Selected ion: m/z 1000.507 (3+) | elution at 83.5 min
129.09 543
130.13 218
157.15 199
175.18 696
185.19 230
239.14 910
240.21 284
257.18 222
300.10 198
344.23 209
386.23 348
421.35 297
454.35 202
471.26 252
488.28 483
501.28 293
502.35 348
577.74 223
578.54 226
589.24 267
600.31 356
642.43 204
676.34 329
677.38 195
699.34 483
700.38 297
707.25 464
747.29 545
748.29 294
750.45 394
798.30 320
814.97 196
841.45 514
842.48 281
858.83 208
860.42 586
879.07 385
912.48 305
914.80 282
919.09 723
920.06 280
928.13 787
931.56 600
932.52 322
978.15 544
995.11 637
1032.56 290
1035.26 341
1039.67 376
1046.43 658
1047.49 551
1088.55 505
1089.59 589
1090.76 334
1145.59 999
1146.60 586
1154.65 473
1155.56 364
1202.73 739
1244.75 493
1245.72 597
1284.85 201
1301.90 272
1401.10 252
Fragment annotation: 129.09 (a1), 157.15 (y1-H2O), 175.18 (y1), 421.35 (b7++), 488.28 (y4), 577.74 (b10++), 589.24 (y5), 642.43 (b11++), 676.34 (y6), 747.29 (y7), 748.29 (y7 isotope), 750.45 (b13++), 841.45 (b7), 858.83 (y16++), 860.42 (y8), 919.09 (b16-H2O++), 928.13 (b16++), 931.56 (y9), 932.52 (y9 isotope), 1035.26 (b18++), 1039.67 (b9), 1046.43 (y10), 1047.49 (y10 isotope), 1145.59 (y11), 1146.60 (y11 isotope), 1154.65 (b10), 1155.56 (b10 isotope), 1244.75 (y12)
Assignment: RHTIFGEVVDEESQKVVDAIASTPTDR
ID confidence: confident
Alternatives: n/a
Chemical formula: C128H207N37O46; Explained intensity: 51%; Neutral mass: 2998.499 Da

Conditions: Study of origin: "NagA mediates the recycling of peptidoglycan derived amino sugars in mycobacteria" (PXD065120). Biological source: Mycolicibacterium smegmatis. Digestion was done with trypsin. Instrument = Orbitrap Fusion. Fragments were measured at unit resolution, so match them within 0.5 m/z.